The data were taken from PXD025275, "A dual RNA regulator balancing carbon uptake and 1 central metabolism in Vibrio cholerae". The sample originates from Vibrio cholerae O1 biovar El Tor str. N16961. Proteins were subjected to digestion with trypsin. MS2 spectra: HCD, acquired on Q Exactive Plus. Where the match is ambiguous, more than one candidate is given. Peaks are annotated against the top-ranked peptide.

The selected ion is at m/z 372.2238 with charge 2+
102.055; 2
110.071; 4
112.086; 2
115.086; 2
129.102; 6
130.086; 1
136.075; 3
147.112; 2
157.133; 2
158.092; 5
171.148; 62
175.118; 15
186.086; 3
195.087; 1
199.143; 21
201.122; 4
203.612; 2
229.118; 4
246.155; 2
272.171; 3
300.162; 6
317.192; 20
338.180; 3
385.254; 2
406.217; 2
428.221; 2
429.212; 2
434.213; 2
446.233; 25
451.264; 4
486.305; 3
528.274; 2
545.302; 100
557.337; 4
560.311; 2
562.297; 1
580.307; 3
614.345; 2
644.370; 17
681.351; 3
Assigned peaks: 175.12 y1, 246.16 y2, 317.19 y3, 446.23 y4, 545.30 y5, 644.37 y6, 199.14 b2, 158.09 y1-NH3, 300.16 y3-NH3, 428.22 y4-H2O, 528.27 y5-NH3, 171.15 a2, 201.12 int(VE-CO), 229.12 int(VE), 102.06 imm E, 112.09 imm R-NH3
Candidate sequences:
1. VVVEAAR (99%)
Mods: none
Chemical formula: C32H58N10O10
Monoisotopic mass: 742.4337 Da
Error: -0.9 ppm
Matched intensity: 82%
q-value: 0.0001
From protein: Uridine phosphorylase (VC_1034, Q9KT71)
Protein positions: 248-254